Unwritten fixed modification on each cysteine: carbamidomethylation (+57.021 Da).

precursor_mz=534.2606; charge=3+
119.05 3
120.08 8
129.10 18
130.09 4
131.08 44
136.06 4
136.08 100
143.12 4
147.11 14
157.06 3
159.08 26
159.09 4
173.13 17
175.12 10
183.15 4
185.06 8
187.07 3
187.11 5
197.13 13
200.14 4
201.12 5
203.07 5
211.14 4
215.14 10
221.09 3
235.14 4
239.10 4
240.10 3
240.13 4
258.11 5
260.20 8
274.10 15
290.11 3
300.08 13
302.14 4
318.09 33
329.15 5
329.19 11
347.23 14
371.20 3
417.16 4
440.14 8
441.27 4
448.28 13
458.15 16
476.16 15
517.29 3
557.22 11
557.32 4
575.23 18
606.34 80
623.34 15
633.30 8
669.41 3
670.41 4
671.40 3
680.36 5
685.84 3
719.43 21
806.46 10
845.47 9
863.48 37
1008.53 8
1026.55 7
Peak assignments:
147.11 → y1+ +K
260.20 → y2+ +L
347.23 → y3+ +S
448.28 → y4+ +T
606.34 → y6+ +AS
719.43 → y7+ +L
806.46 → y8+ +S
863.48 → y9+ +G
1026.55 → y10+ +Y
159.08 → b2+ +SA
274.10 → b3+ +D
476.16 → b5+ +SD
575.23 → b6+ +V
129.10 → y1-H2O+
130.09 → y1-NH3+
517.29 → y5-H2O+
845.47 → y9-H2O+
1008.53 → y10-H2O+
458.15 → b5-H2O+
557.22 → b6-H2O+
131.08 → a2+
173.13 → SL-CO internal
185.06 → DS-H2O internal
187.07 → AD internal
201.12 → SL internal
203.07 → DS internal
221.09 → YG internal
300.08 → DSD-H2O internal
302.14 → SDV internal
318.09 → DSD internal
417.16 → DSDV internal
136.08 → Imm-Y
Sequences that fit: {"SADSDVYGSLASTSLK": "99%"}
Mods: none
Precursor error: -1.8 ppm
Matched intensity: 77%
Bond coverage: 12 of 15
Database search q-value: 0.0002
Organism: Verticillium dahliae
Precursor neutral mass: 1599.760 Da

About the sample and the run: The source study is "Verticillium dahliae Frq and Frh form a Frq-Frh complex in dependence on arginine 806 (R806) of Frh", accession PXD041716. Sample: Verticillium dahliae JR2. Sample details: strain: JR2; material: mycelium; medium: simulated xylem medium; time: 2 days; extract: GFP pull-down eluate. The peptides result from digestion with trypsin. Acquisition instrument: Q Exactive HF. Fragment m/z values are singly charged equivalents where a charge could be assigned, and as recorded otherwise.